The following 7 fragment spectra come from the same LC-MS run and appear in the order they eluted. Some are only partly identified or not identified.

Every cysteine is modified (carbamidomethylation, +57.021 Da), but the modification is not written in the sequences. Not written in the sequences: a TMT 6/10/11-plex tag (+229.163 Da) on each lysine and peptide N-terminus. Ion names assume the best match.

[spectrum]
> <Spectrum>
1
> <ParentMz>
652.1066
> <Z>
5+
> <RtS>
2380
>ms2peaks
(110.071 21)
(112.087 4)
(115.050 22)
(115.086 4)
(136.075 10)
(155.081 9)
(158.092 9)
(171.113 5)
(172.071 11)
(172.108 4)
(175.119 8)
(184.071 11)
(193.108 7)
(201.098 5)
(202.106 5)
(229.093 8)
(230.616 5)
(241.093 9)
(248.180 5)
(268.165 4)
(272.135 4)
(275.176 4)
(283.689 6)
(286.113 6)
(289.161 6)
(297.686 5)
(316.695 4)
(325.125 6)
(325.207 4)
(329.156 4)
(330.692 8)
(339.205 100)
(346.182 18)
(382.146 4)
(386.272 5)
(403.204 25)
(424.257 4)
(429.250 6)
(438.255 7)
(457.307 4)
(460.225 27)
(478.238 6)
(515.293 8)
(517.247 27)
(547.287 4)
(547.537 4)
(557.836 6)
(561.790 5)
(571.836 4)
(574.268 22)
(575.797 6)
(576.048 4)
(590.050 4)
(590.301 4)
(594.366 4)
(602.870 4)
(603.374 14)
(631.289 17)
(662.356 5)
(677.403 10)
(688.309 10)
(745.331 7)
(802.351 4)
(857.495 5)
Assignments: 175.119 -> y1 | 289.161 -> y3 | 346.182 -> y4 | 403.204 -> y5 | 202.106 -> y5++ | 460.225 -> y6 | 230.616 -> y6++ | 517.247 -> y7 | 574.268 -> y8 | 631.289 -> y9 | 688.309 -> y10 | 745.331 -> y11 | 802.351 -> y12 | 386.272 -> b1 | 457.307 -> b2 | 594.366 -> b3 | 297.686 -> b3++ | 158.092 -> y1-NH3 | 272.135 -> y3-NH3 | 329.156 -> y4-NH3 | 677.403 -> b4-H3PO4 | 339.205 -> b4-H3PO4++ | 438.255 -> b6-H3PO4++ | 478.238 -> b6-H2O++ | 515.293 -> b8-H3PO4++ | 571.836 -> b9-H3PO4++ | 115.050 -> int GG | 155.081 -> int PG | 171.113 -> int GI | 172.071 -> int GGG | 229.093 -> int GGGG | 268.165 -> int PGI | 110.071 -> immonium H | 112.087 -> immonium R-NH3 | 136.075 -> immonium Y
Peptide candidates:
#1 RAHT[Phospho]PTPGIYMGRPTHSGGGGGGGGGGGGGGGGR 0.95
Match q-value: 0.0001
Source protein: Transformer-2 protein homolog alpha (TRA2A, Q13595)
Residues: 199-232
Protein's organism: Homo sapiens
Measured neutral mass: 3255.497 Da
Order taken from the database: T4-G22

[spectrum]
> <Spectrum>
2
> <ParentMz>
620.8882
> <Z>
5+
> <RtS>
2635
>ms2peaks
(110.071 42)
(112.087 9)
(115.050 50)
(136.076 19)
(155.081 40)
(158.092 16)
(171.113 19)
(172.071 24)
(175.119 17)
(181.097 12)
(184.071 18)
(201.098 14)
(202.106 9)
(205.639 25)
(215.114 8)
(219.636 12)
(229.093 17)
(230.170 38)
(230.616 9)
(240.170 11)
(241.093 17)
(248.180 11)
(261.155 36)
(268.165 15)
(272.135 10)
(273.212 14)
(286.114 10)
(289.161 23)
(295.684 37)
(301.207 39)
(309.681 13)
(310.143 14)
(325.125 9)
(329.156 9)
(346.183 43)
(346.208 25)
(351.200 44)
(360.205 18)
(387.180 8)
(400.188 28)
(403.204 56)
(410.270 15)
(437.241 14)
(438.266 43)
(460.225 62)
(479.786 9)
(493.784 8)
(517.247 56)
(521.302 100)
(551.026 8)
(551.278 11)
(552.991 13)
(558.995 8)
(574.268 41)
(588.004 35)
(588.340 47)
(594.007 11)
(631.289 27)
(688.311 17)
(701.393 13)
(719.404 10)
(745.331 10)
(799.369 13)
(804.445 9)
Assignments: 175.119 -> y1 | 289.161 -> y3 | 346.183 -> y4 | 403.204 -> y5 | 202.106 -> y5++ | 460.225 -> y6 | 230.616 -> y6++ | 517.247 -> y7 | 574.268 -> y8 | 631.289 -> y9 | 688.311 -> y10 | 745.331 -> y11 | 301.207 -> b1 | 438.266 -> b2 | 219.636 -> b2++ | 310.143 -> b3++ | 158.092 -> y1-NH3 | 215.114 -> y2-NH3 | 272.135 -> y3-NH3 | 329.156 -> y4-NH3 | 521.302 -> b3-H3PO4 | 261.155 -> b3-H3PO4++ | 309.681 -> b4-H3PO4++ | 719.404 -> b5-H3PO4 | 799.369 -> b5-H2O | 360.205 -> b5-H3PO4++ | 400.188 -> b5-H2O++ | 437.241 -> b7-H3PO4++ | 493.784 -> b8-H3PO4++ | 273.212 -> a1 | 410.270 -> a2 | 115.050 -> int GG | 155.081 -> int PG | 171.113 -> int GI | 172.071 -> int GGG | 229.093 -> int GGGG | 268.165 -> int PGI | 110.071 -> immonium H | 112.087 -> immonium R-NH3 | 136.076 -> immonium Y | 230.170 -> tag ion
Peptide candidates:
#1 AHT[Phospho]PTPGIYMGRPTHSGGGGGGGGGGGGGGGGR 0.99
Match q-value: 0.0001
Source protein: Transformer-2 protein homolog alpha (TRA2A, Q13595)
Residues: 200-232
Protein's organism: Homo sapiens
Measured neutral mass: 3099.405 Da
Order taken from the database: P4-G22

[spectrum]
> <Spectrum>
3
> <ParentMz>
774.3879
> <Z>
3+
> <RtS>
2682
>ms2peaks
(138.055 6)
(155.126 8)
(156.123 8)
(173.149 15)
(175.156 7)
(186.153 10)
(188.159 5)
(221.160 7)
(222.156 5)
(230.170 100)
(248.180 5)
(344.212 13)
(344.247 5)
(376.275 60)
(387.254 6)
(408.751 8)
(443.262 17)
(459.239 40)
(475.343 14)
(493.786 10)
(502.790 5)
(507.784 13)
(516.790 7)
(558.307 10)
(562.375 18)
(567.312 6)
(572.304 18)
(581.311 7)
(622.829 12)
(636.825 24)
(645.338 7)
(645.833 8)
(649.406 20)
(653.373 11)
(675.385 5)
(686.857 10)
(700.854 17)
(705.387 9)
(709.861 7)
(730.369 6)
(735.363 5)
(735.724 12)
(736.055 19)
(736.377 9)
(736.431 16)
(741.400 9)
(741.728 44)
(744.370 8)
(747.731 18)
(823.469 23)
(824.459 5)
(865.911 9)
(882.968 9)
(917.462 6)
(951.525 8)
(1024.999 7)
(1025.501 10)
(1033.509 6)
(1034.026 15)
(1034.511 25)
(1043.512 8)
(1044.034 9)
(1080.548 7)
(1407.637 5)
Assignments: 376.275 -> y1 | 475.343 -> y2 | 562.375 -> y3 | 649.406 -> y4 | 736.431 -> y5 | 823.469 -> y6 | 951.525 -> y7 | 344.212 -> b1 | 459.239 -> b2 | 408.751 -> b3++ | 882.968 -> y12-H3PO4++ | 443.262 -> b4-H3PO4++ | 507.784 -> b5-H3PO4++ | 572.304 -> b6-H3PO4++ | 636.825 -> b7-H3PO4++ | 700.854 -> b8-H3PO4++ | 744.370 -> b9-H3PO4++ | 741.728 -> prec-H3PO4+++ | 230.170 -> tag ion
Peptide candidates:
#1 NDKS[Phospho]EEEQSSSSVK 0.99
Source protein: Heterogeneous nuclear ribonucleoproteins C1/C2 (HNRNPC, P07910)
Residues: 230-243
Protein's organism: Homo sapiens
Measured neutral mass: 2320.142 Da
Order taken from the database: S4-E7

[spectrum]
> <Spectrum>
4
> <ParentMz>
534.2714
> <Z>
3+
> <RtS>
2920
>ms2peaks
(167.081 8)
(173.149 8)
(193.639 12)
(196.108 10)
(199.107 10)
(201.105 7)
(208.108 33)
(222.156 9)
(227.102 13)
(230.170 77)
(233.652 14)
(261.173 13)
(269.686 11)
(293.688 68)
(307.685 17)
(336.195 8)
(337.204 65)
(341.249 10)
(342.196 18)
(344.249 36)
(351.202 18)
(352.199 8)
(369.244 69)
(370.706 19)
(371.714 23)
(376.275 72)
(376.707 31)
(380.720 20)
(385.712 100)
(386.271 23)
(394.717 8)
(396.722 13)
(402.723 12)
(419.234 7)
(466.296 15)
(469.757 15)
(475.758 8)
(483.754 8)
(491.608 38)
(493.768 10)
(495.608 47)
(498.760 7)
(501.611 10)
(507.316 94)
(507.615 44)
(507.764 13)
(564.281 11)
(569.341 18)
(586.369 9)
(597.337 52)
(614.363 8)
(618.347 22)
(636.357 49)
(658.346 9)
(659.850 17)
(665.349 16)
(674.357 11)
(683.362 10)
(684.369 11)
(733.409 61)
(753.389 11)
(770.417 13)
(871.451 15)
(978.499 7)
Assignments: 376.275 -> y1 | 507.316 -> y2 | 636.357 -> y3 | 733.409 -> y4 | 386.271 -> b1 | 193.639 -> b1++ | 614.363 -> b3 | 307.685 -> b3++ | 351.202 -> b4++ | 618.347 -> y3-H2O | 466.296 -> b2-NH3 | 233.652 -> b2-NH3++ | 597.337 -> b3-NH3 | 684.369 -> b4-NH3 | 342.196 -> b4-H2O++ | 770.417 -> b5-H3PO4 | 385.712 -> b5-H3PO4++ | 498.760 -> b7-H3PO4++ | 564.281 -> b8-H3PO4++ | 586.369 -> a3 | 501.611 -> prec-H3PO4+++ | 199.107 -> int PE-CO | 227.102 -> int PE | 230.170 -> tag ion
Peptide candidates:
#1 RPMSS[Phospho]PEMK 0.85
#2 RPMS[Phospho]SPEMK 0.10
Source protein: Host cell factor 1 (HCFC1, P51610)
Residues: 2016-2024
Protein's organism: Homo sapiens
Measured neutral mass: 1599.792 Da
Order taken from the database: P2-M3

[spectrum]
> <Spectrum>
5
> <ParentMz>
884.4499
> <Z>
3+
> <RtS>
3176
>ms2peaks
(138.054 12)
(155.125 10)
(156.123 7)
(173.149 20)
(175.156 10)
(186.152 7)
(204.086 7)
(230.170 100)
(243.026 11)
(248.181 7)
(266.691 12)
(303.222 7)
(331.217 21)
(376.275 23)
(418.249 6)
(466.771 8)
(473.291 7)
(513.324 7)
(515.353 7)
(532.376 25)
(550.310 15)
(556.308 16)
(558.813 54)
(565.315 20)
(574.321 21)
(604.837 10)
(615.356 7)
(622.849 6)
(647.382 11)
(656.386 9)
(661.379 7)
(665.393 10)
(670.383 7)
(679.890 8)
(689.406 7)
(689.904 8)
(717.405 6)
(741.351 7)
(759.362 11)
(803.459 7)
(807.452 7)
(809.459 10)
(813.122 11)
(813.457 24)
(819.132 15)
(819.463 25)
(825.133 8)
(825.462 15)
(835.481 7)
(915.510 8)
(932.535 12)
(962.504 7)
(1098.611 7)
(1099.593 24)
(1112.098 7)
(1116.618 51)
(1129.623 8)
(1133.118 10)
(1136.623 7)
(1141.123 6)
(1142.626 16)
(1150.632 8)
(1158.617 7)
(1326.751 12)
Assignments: 376.275 -> y1 | 532.376 -> y2 | 266.691 -> y2++ | 835.481 -> y5 | 932.535 -> y6 | 466.771 -> y6++ | 1116.618 -> y8 | 558.813 -> y8++ | 615.356 -> y9++ | 1326.751 -> y10 | 331.217 -> b1 | 418.249 -> b2 | 515.353 -> y2-NH3 | 717.405 -> y4-NH3 | 915.510 -> y6-NH3 | 1098.611 -> y8-H2O | 1099.593 -> y8-NH3 | 303.222 -> a1 | 230.170 -> tag ion
Peptide candidates:
#1 TSS[Phospho]KESS[Phospho]PIPSPTSDRK 0.55
#2 TSSKES[Phospho]S[Phospho]PIPSPTSDRK 0.25
#3 TSS[Phospho]KES[Phospho]SPIPSPTSDRK 0.15
#4 TS[Phospho]SKESS[Phospho]PIPSPTSDRK 0.05
Source protein: Spectrin beta chain, non-erythrocytic 1 (SPTBN1, Q01082)
Residues: 2159-2175
Protein's organism: Homo sapiens
Measured neutral mass: 2650.328 Da

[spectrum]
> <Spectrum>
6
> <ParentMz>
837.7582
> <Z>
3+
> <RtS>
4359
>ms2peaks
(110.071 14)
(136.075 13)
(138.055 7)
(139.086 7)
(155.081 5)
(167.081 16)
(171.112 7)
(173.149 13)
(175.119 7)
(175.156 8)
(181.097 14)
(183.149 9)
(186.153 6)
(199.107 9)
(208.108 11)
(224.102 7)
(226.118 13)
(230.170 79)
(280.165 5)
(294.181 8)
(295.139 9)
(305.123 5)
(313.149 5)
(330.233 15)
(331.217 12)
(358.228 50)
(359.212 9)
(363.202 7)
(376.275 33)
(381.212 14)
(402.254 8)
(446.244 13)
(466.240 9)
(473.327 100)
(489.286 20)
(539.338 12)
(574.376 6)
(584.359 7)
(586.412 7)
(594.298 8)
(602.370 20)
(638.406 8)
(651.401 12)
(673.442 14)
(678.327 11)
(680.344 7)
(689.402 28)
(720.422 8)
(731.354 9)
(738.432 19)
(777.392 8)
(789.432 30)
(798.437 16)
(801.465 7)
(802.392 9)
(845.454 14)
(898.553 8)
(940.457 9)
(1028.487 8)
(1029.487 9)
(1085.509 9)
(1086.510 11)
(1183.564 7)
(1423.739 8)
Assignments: 175.119 -> y1 | 466.240 -> y4 | 594.298 -> y5 | 731.354 -> y6 | 802.392 -> y7 | 1028.487 -> y9 | 1085.509 -> y10 | 358.228 -> b1 | 651.401 -> b4 | 738.432 -> b5 | 720.422 -> b5-H2O | 330.233 -> a1 | 110.071 -> immonium H | 230.170 -> tag ion | 1029.487 -> y9 13C | 1086.510 -> y10 13C
Peptide candidates:
#1 QPPVSPLTLS[Phospho]PGPEAHQGFSR 0.45
#2 QPPVSPLT[Phospho]LSPGPEAHQGFSR 0.40
#3 QPPVS[Phospho]PLTLSPGPEAHQGFSR 0.15
Source protein: CREB-regulated transcription coactivator 3 (CRTC3, Q6UUV7)
Residues: 387-407
Protein's organism: Homo sapiens
Measured neutral mass: 2510.253 Da

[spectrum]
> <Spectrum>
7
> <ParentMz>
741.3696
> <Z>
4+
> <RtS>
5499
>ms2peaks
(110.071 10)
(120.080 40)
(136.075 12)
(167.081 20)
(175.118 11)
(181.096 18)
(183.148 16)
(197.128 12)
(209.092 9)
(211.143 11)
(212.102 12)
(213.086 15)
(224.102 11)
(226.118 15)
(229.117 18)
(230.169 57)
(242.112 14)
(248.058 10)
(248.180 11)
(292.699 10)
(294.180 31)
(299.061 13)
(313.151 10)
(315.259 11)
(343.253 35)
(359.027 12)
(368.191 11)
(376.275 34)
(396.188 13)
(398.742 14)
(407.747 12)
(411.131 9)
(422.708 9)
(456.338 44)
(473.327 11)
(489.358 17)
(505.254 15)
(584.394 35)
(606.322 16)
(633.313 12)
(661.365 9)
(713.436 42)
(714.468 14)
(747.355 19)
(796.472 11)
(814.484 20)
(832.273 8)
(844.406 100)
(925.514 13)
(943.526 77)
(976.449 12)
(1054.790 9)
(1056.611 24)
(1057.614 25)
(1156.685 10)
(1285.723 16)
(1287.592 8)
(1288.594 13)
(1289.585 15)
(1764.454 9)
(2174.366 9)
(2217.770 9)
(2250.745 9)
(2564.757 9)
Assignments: 175.118 -> y1 | 505.254 -> y4 | 633.313 -> y5 | 747.355 -> y6 | 844.406 -> y7 | 422.708 -> y7++ | 1287.592 -> y12 | 343.253 -> b1 | 456.338 -> b2 | 584.394 -> b3 | 713.436 -> b4 | 814.484 -> b5 | 943.526 -> b6 | 1056.611 -> b7 | 796.472 -> b5-H2O | 925.514 -> b6-H2O | 315.259 -> a1 | 183.148 -> int PL-CO | 211.143 -> int PL | 212.102 -> int PN | 224.102 -> int PSG-H2O | 229.117 -> int VE | 242.112 -> int PSG | 313.151 -> int PSGA | 230.169 -> tag ion | 1057.614 -> b7 13C | 1288.594 -> y12 13C
Peptide candidates:
#1 LLQETELVEPLT[Phospho]PSGAMPNQAQMR 0.95
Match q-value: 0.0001
Source protein: Receptor tyrosine-protein kinase erbB-2 (ERBB2, P04626)
Residues: 690-713
Protein's organism: Homo sapiens
Measured neutral mass: 2961.449 Da
Order taken from the database: V8-T12, P13-M17, A21-M23

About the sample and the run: The sample analysed here came from Homo sapiens. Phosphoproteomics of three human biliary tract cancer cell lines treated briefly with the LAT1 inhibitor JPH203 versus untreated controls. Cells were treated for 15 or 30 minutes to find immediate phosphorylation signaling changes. Sample conditions: material: biliary tract cancer cells; strain: KKU-100; time: 15 min; extract: Fe(III)-IMAC phosphopeptide enrichment. The sample was digested using trypsin. Mass spectrometer: Q Exactive.